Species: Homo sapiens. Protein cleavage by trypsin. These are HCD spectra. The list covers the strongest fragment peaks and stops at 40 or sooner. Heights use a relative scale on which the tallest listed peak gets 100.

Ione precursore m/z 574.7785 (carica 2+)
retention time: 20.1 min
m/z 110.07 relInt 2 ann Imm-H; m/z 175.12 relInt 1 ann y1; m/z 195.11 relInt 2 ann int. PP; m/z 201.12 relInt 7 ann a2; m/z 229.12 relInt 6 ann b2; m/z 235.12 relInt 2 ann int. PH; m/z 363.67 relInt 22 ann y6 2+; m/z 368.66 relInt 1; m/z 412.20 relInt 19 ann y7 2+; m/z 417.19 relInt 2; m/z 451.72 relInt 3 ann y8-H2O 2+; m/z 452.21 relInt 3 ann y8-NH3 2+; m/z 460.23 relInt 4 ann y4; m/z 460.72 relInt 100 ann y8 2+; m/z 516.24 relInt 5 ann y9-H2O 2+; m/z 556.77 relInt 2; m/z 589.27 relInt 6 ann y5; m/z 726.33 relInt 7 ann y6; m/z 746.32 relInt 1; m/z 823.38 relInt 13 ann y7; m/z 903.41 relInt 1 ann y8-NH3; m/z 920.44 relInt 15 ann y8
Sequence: VEPPHENGNR
Chance of being right: 99%
Modifications: none
Formula: C47H73N17O17
Theoretical neutral mass: 1147.5370 Da
Precursor mass error: +4.7 ppm
Matched intensity: 98%
Bond coverage: 6 of 9
From protein: Serine/threonine-protein phosphatase 6 regulatory subunit 2 (PPP6R2, O75170)
Residues: 417-426
Protein's organism: Homo sapiens
Neutral mass: 1147.542 Da